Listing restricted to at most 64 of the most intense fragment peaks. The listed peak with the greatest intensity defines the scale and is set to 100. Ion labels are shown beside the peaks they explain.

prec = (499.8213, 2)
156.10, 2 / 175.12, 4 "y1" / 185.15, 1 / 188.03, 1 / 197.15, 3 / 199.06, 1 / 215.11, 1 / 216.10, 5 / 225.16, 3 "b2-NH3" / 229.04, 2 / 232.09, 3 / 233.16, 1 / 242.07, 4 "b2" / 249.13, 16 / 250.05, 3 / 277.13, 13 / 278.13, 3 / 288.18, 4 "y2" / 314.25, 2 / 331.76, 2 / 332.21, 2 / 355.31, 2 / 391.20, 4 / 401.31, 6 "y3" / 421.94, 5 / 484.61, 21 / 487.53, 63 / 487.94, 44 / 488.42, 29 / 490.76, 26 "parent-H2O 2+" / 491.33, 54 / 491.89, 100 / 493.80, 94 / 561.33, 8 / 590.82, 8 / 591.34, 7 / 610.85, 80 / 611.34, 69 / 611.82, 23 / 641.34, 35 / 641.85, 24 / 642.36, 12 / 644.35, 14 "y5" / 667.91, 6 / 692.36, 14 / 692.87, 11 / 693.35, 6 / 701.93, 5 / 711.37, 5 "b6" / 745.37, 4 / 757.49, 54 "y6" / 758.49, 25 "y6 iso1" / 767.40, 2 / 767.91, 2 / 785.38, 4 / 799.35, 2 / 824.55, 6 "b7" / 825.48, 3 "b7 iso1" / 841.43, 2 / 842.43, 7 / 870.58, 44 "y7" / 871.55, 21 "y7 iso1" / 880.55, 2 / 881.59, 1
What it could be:
  KILNEIIR [0.99]
Formula: C45H83N13O12; Calculated monoisotopic mass: 997.6284 Da; Precursor mass error: -0.4 ppm; Backbone bonds with an ion: 6 of 7; From protein: Protein SCP160 (SCP160, P06105); Position in protein: 1000-1007; Measured neutral mass: 997.628 Da; Residues the ladder does not order: N4-E5

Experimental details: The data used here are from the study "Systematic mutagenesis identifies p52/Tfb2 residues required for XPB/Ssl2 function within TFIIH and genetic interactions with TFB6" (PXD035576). Sampled organism(s): Saccharomyces cerevisiae. Conditions of this sample: material: Rad3-protein A immunoprecipitate (TFIIH) from whole-cell extract; medium: CSM minus leucine; extract: IgG pull-down, TEV elution, trypsin digest. The proteins were cleaved with trypsin. The experiment used Orbitrap Eclipse as its mass spectrometer. Low-resolution MS/MS; allow 0.5 m/z on fragment masses.